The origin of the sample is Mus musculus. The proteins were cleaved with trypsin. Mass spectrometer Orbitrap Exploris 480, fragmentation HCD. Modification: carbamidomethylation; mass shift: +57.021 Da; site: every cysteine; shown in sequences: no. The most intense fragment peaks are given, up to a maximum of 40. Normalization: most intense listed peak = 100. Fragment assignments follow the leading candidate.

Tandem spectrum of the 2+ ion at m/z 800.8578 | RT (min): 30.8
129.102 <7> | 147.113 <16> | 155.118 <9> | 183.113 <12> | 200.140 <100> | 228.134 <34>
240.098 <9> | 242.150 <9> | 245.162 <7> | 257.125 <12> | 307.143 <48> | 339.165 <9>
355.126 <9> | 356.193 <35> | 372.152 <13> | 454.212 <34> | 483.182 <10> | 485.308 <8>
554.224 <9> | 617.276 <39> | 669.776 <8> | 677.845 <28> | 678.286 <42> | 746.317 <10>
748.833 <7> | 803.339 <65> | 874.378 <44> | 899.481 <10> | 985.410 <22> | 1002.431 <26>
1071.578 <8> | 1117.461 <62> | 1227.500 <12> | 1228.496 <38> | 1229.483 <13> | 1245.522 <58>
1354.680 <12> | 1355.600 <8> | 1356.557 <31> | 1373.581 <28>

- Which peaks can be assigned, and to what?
    147.113 y1
  307.143 y2
  454.212 y3
  617.276 y4
  746.317 y5
  803.339 y6
  874.378 y7
  1002.431 y8
  1117.461 y9
  1245.522 y10
  1373.581 y11
  228.134 b2
  356.193 b3
  129.102 y1-H2O
  985.410 y8-NH3
  1227.500 y10-H2O
  1228.496 y10-NH3
  1356.557 y11-NH3
  678.286 y11-H2O(2+)
  339.165 b3-NH3
  200.140 a2
  242.150 internal LQ
  257.125 internal QQ
  372.152 internal QQD

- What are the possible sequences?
  NLQQDQAGEYFCK
Estimated probability: 99%

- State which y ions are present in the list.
  y1, y2, y3, y4, y5, y6, y7, y8, y9, y10 and y11.

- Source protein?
  Cartilage intermediate layer protein 1 (Cilp, Q66K08), residues 365 to 377.

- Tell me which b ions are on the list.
  b2 and b3.